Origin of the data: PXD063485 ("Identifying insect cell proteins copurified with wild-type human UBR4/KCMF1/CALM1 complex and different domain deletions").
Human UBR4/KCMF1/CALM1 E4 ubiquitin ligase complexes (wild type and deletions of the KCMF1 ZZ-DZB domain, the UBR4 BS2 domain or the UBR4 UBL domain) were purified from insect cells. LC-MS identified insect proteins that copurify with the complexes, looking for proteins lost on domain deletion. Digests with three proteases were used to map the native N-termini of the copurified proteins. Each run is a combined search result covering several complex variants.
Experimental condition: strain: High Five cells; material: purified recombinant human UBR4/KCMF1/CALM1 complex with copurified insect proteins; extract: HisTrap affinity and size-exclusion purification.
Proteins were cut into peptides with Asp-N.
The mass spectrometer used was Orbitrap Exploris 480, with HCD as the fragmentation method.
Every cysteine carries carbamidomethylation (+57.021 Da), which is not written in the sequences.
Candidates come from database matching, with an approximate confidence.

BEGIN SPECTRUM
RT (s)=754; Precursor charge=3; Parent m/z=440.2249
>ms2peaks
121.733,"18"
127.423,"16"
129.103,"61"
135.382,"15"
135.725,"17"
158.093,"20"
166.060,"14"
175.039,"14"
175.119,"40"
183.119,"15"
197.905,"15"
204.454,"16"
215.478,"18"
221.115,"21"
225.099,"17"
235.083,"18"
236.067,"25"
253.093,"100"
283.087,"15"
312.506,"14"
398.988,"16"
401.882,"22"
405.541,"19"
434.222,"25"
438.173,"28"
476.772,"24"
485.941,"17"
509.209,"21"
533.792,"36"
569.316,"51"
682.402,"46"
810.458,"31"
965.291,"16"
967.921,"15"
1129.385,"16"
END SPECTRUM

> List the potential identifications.
DHNAAQLKHER, probability 0.99

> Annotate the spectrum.
158.093 y1-NH3; 175.119 y1; 221.115 y3++; 225.099 a2; 235.083 b2-H2O; 253.093 b2; 401.882 y10+++; 434.222 p-H2O+++; 438.173 b4; 476.772 y8++; 509.209 b5; 533.792 y9++; 569.316 y4; 682.402 y5; 810.458 y6